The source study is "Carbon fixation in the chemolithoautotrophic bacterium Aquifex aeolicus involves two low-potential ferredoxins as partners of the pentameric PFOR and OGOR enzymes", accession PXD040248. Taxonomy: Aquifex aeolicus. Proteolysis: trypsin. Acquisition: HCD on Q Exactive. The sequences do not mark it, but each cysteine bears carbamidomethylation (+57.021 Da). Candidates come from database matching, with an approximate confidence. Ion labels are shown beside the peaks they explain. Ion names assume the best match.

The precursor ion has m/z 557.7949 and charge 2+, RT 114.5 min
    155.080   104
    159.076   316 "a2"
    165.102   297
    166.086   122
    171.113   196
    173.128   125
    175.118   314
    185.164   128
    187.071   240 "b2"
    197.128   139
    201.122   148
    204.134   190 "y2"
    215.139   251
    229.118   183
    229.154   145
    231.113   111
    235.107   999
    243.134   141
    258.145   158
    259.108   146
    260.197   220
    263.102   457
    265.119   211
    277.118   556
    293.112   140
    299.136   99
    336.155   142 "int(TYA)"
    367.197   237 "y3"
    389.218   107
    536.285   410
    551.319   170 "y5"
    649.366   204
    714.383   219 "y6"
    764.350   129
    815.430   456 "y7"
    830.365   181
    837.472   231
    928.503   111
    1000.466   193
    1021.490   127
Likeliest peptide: DAITYALYGK
ID confidence: 0.99
Modifications: none
Chemical formula: C52H79N11O16
Theoretical neutral mass: 1113.5706 Da
Matched intensity: 22%
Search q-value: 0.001
From protein: Probable DNA double-strand break repair Rad50 ATPase (rad50, O67124)
Taxon: Aquifex aeolicus